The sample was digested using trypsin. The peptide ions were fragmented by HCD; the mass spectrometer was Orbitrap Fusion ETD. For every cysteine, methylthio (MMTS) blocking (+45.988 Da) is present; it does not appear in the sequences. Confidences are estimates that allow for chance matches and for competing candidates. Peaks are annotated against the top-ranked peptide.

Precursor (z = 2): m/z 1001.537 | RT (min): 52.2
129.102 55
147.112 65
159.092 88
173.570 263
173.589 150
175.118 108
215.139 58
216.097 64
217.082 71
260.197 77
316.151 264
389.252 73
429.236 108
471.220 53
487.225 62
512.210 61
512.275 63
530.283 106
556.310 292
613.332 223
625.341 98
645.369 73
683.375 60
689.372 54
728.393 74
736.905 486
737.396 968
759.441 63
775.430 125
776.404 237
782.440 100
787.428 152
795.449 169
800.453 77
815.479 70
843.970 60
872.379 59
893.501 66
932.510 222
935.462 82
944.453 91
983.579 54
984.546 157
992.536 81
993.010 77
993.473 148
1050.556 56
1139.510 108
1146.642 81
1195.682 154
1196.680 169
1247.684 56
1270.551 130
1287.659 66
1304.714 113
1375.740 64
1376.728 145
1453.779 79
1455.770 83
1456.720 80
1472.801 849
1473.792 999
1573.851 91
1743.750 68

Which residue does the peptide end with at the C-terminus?
R (arginine).

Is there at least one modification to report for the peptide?
No, there is none to report.

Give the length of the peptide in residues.
Number of residues: 19.

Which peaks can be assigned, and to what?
[(175.118, "y1 +R"), (625.341, "y5"), (795.449, "y7 +GL"), (932.510, "y8 +H"), (1146.642, "y10 +TI"), (1247.684, "y11 +T"), (1304.714, "y12 +G"), (1375.740, "y13 +A"), (1472.801, "y14 +P"), (736.905, "y14 2+"), (1573.851, "y15 +T"), (787.428, "y15 2+"), (843.970, "y16 2+ +L"), (893.501, "y17 2+ +V"), (217.082, "b2 +TD"), (316.151, "b3 +V"), (429.236, "b4 +L"), (530.283, "b5 +T"), (689.372, "b14 2+"), (1455.770, "y14-NH3"), (728.393, "y14-NH3 2+"), (512.275, "b5-H2O"), (992.536, "prec-H2O 2+"), (215.139, "int LT"), (1473.792, "y14 M+1")]

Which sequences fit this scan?
TDVLTPAGTTIHGLHALER
ID confidence: almost certain, 99%

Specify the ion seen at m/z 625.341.
m/z 625.341 is assigned as y5, that is, the last 5 residues (HALER), charge 1+.

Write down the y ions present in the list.
y1, y5, y7, y8, y10, y11, y12, y13, y14, y15, y16 and y17.

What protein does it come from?
Pyrroline-5-carboxylate reductase 3 (Pycr3, Q9DCC4), residues 232 to 250.

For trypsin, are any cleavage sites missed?
No.